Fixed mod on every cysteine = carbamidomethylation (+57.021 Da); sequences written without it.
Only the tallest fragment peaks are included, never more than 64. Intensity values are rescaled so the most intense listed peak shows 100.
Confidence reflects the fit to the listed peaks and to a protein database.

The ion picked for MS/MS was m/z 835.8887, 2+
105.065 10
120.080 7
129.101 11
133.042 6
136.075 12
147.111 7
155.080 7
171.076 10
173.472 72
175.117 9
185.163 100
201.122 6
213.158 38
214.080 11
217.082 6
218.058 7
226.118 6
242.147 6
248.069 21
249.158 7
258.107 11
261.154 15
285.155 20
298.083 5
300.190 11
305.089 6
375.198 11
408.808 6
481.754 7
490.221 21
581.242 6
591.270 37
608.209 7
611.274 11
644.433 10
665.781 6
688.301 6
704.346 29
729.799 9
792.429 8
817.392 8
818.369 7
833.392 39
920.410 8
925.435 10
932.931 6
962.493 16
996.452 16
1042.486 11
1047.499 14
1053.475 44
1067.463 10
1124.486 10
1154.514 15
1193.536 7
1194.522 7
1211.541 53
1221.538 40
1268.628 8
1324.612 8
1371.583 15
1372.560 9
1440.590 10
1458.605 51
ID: VISCGTGYELTDNNK (very strong)
Mods: only the fixed ones; Chemical formula: C69H111N19O27S; Error: +0.7 ppm; Intensity explained: 59%; Cleavages seen: 13 of 14; Measured neutral mass: 1669.763 Da; Stretches of unproven order: V1-I2
Ions assigned:
| m/z | ion |
|---|---|
| 129.101 | y(1)-H2O |
| 133.042 | imm C(cam) |
| 136.075 | imm Y |
| 147.111 | y(1) |
| 185.163 | a(2) |
| 201.122 | internal-IS |
| 213.158 | b(2) |
| 218.058 | internal-CG |
| 248.069 | internal-SC |
| 261.154 | y(2) |
| 300.190 | b(3) |
| 305.089 | internal-SCG |
| 375.198 | y(3) |
| 490.221 | y(4) |
| 591.270 | y(5) |
| 704.346 | y(6) |
| 729.799 | y(13)++ |
| 833.392 | y(7) |
| 996.452 | y(8) |
| 1053.475 | y(9) |
| 1154.514 | y(10) |
| 1193.536 | y(11)-H2O |
| 1194.522 | y(11)-NH3 |
| 1211.541 | y(11) |
| 1371.583 | y(12) |
| 1440.590 | y(13)-H2O |
| 1458.605 | y(13) |

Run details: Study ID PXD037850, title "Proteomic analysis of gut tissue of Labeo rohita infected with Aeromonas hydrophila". Sample from Labeo rohita. Sample conditions: material: intestine tissue; treatment: vehicle (PBS injection); time: 48 hours post infection. Enzyme: trypsin. Which instrument and fragmentation? Orbitrap Fusion and HCD.